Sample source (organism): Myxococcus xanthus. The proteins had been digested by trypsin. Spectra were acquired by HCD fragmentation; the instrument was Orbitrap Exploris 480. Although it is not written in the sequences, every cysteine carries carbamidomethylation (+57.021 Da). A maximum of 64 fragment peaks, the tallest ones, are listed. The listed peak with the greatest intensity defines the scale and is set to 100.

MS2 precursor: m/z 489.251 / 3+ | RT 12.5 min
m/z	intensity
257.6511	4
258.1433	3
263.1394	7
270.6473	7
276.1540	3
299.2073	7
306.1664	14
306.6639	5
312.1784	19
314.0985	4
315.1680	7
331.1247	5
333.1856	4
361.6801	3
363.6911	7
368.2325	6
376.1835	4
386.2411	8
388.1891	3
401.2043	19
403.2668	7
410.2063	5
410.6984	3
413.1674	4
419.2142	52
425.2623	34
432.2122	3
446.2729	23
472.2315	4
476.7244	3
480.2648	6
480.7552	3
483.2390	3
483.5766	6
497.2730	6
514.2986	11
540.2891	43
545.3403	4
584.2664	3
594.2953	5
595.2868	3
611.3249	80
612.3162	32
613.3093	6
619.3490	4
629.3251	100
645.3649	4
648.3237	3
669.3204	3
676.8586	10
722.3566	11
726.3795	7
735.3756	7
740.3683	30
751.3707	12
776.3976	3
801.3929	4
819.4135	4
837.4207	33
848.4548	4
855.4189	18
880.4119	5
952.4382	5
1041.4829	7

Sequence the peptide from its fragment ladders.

The precursor, m/z 489.251 with charge state 3+, has neutral mass 1464.731 Da.

Stepping through the y ions from the C-terminus, beginning from water plus a proton (19.018):
y2 312.1784: +293.1606 = a gap that fits H + R (order open)
y3 425.2623: +113.0839 = L/I
y4 540.2891: +115.0268 = D
y5 611.3249: +71.0358 = A
y6 740.3683: +129.0434 = E
y7 837.4207: +97.0524 = P
y8 952.4382: +115.0175 = D
The whole peptide (MH+) lies 513.30 above the last y ion, matching a gap (residues unknown)

Reading the b ions from the N-terminus, with a proton (1.007) as the start:
b? 299.2073: +298.2000 = a gap (residues unknown)
b? 386.2411: +87.0338 = S
b? 514.2986: +128.0575 = Q
b? 629.3251: +115.0265 = D
b? 726.3795: +97.0544 = P
b? 855.4189: +129.0394 = E
b? 1041.4829: +186.0640 = a gap that fits W, or A + D, or E + G (order open)
Interval from the last b ion to the full peptide (MH+ less H2O): 406.24 = a gap (residues unknown)

Together the steps give <298.2000>SQDPEADL<293.1606>, with each open stretch written as its mass. I and L are not distinguished.

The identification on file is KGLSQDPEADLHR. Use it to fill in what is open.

298.2000 Da is KGL, whose residues add up to 298.200.
293.1606 Da is HR, whose residues add up to 293.160.
The peptide's calculated mass is 1464.732 Da.

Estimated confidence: confident, 99%
Peak assignments: b(5)²⁺ (257.6511) | int(GLS) (258.1433) | y(4)²⁺ (270.6473) | b(3) (299.2073) | y(5)²⁺ (306.1664) | y(2) (312.1784) | b(6)²⁺ (315.1680) | int(SQD) (331.1247) | y(6)-H2O²⁺ (361.6801) | b(7)²⁺ (363.6911) | b(4)-H2O (368.2325) | b(4) (386.2411) | y(7)-H2O²⁺ (410.2063) | y(7)-NH3²⁺ (410.6984) | int(DPEA) (413.1674) | y(7)²⁺ (419.2142) | y(3) (425.2623) | y(8)²⁺ (476.7244) | parent-NH3³⁺ (483.5766) | b(5)-NH3 (497.2730) | b(5) (514.2986) | y(4) (540.2891) | y(10)²⁺ (584.2664) | y(5)-NH3 (594.2953) | y(5) (611.3249) | b(6) (629.3251) | y(12)²⁺ (669.3204) | y(6)-H2O (722.3566) | b(7) (726.3795) | y(6) (740.3683) | y(7)-H2O (819.4135) | y(7) (837.4207) | b(8) (855.4189) | y(8) (952.4382) | b(10) (1041.4829)